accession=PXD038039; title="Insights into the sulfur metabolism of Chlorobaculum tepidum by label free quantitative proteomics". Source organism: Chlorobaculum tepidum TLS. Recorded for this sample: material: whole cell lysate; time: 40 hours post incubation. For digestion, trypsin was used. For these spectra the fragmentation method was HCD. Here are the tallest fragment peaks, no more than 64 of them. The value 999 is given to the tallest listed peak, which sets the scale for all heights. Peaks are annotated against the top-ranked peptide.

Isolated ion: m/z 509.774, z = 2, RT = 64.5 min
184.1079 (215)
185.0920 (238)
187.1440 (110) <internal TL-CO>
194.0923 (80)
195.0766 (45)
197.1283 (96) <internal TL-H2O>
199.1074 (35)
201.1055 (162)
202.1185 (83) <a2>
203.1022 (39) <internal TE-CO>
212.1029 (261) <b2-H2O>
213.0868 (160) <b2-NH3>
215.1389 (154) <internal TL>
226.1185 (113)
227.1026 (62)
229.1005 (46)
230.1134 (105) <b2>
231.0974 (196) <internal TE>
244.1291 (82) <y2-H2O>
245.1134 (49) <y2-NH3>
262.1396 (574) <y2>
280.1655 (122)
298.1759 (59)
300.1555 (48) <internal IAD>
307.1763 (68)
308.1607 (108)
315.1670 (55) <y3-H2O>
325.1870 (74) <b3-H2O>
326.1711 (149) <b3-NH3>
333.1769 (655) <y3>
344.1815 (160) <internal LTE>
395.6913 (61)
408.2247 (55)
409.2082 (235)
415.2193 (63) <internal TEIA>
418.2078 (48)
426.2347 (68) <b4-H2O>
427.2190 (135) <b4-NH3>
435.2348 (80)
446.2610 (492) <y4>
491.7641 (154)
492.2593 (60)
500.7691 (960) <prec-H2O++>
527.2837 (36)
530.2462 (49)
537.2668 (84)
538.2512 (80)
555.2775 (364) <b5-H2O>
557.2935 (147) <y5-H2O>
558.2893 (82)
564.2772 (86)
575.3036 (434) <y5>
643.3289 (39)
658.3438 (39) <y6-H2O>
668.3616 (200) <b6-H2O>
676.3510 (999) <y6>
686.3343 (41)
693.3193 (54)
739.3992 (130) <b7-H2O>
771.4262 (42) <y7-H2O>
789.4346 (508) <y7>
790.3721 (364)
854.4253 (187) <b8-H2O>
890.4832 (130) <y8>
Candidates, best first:
#1 QTLTEIADK, almost certain, 99%
Formula: C43H75N11O17 | Calculated mass: 1017.5342 Da | Matched intensity: 73% | Backbone bonds with an ion: 7 of 8 | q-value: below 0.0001 | From protein: Flavinylation-associated cytochrome domain-containing protein (CT0275, Q8KFP7) | Position in protein: 184-192 | Order not fixed by the main ion series: D8-K9